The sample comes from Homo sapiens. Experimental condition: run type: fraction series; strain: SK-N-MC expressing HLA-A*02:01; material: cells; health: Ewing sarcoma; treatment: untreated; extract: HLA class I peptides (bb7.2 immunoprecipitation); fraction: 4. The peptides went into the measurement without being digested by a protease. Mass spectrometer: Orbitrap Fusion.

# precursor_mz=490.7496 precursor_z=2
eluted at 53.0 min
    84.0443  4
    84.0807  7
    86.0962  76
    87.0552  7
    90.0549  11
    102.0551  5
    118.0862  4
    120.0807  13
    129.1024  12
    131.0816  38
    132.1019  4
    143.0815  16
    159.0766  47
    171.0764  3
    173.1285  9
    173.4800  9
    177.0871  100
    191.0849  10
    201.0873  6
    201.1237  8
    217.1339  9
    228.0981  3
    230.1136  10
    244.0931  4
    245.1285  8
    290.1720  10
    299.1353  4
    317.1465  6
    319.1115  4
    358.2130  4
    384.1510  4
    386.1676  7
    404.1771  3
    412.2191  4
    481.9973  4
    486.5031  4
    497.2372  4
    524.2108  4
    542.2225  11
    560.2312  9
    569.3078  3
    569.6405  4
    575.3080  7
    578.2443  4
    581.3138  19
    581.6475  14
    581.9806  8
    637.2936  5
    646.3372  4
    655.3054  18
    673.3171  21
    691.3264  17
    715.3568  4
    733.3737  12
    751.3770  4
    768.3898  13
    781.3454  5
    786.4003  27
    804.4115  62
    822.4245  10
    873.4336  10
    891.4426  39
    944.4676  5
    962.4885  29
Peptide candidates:
1. SAASSSSLLSA: 0.99
PTMs: none; Calculated monoisotopic mass: 979.4822 Da; Precursor mass error: +2.5 ppm; Intensity explained: 66%
Fragment annotation: 90.05 [y1], 177.09 [y2], 290.17 [y3], 751.38 [y8], 822.42 [y9], 159.08 [b2], 230.11 [b3], 317.15 [b4], 404.18 [b5], 578.24 [b7], 691.33 [b8], 804.41 [b9], 891.44 [b10], 646.34 [y7-H2O], 733.37 [y8-H2O], 299.14 [b4-H2O], 386.17 [b5-H2O], 560.23 [b7-H2O], 673.32 [b8-H2O], 786.40 [b9-H2O], 873.43 [b10-H2O], 131.08 [a2], 143.08 [internal-AA], 173.13 [internal-SL-CO], 201.12 [internal-SL], 86.10 [L/I immonium]